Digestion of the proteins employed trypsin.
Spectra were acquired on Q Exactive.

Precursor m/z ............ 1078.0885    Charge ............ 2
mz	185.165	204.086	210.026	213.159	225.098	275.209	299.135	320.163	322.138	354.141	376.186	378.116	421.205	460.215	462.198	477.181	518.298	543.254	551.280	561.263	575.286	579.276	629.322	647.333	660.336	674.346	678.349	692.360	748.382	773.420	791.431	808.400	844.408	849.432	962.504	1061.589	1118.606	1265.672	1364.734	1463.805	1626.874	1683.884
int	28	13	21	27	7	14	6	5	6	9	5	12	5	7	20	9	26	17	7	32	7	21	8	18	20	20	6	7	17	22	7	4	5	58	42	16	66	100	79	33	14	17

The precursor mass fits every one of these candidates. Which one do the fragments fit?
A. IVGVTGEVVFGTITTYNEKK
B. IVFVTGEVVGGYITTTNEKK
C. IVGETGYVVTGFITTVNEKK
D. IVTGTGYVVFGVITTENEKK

The answer is D.

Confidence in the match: near certain, 99%
Peak assignments: 185.165 = a2, 213.159 = b2, 275.209 = y2, 322.138 = TGY internal, 421.205 = TGYV internal, 518.298 = y4, 629.322 = y5-H2O, 647.333 = y5, 674.346 = b7-H2O, 692.360 = b7, 748.382 = y6, 773.420 = b8-H2O, 791.431 = b8, 849.432 = y7, 962.504 = y8, 1061.589 = y9, 1118.606 = y10, 1265.672 = y11, 1364.734 = y12, 1463.805 = y13, 1626.874 = y14, 1683.884 = y15